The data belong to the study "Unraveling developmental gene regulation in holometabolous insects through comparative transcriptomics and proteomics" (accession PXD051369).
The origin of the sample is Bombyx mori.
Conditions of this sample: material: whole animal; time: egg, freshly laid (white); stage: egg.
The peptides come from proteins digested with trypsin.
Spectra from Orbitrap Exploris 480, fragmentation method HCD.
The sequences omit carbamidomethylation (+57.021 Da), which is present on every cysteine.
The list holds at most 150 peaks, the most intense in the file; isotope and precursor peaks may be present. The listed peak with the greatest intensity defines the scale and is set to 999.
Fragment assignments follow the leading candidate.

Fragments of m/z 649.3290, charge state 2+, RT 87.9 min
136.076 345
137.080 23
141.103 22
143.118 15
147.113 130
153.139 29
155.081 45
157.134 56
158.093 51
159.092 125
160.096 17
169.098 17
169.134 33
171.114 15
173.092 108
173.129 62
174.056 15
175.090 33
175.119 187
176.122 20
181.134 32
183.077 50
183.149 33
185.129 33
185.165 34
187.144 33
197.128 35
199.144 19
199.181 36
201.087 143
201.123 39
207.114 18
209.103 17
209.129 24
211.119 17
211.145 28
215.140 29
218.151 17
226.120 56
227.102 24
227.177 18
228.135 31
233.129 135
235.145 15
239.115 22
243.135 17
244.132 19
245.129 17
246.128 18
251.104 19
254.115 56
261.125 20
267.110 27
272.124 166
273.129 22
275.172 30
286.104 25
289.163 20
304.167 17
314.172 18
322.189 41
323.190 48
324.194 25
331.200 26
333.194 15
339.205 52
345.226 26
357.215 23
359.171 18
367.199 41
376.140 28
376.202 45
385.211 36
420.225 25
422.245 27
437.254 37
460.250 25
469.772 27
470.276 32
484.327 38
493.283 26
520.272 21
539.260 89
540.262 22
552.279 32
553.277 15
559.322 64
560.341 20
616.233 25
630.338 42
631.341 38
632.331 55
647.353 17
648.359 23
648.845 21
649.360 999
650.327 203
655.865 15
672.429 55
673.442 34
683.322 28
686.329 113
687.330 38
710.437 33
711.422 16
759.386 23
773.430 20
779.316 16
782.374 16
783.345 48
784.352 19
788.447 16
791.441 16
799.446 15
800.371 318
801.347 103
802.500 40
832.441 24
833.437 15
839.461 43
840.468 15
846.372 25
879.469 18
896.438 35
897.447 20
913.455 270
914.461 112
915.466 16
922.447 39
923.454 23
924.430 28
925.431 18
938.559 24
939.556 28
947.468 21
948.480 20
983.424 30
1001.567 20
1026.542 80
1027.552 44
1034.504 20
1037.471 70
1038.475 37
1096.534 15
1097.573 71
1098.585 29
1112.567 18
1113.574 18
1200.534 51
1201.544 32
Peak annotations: 136.076 [immonium Y], 800.371 [y6], 913.455 [y7], 175.119 [y1], 272.124 [b3], 201.087 [b2], 686.329 [y5], 914.461 [y7 isotope], 173.092 [a2], 539.260 [y4], 1026.542 [y8], 1097.573 [y9], 157.134 [internal AL-CO], 254.115 [b3-H2O], 158.093 [y1-NH3], 183.077 [b2-H2O], 783.345 [y6-NH3], 1027.552 [y8 isotope], 367.199 [b4-H2O], 687.330 [y5 isotope], 385.211 [b4], 199.181 [internal LL-CO], 896.438 [y7-NH3], 185.129 [internal AL], 228.135 [internal LN], 1098.585 [y9 isotope], 357.215 [a4], 137.080 [immonium Y isotope], 540.262 [y4 isotope], 273.129 [b3 isotope], 897.447 [y7-NH3 isotope], 289.163 [y2], 176.122 [y1 isotope], 244.132 [a3], 251.104 [internal YS], 784.352 [y6-NH3 isotope], 227.177 [internal LL], 359.171 [y3-NH3], 915.466 [y7 2nd isotope]
Rank 1: EAALLNFYSNR
How sure: very high, 99%
Elemental formula: C58H88N16O18
Theoretical neutral mass: 1296.6463 Da
Cleavages seen: 8 of 10
Protein: GB1/RHD3-type G domain-containing protein (101737960, A0A8R2ANI8)
Taxon: Bombyx mori
Order not shown by the fragments: E1-A2, Y8-S9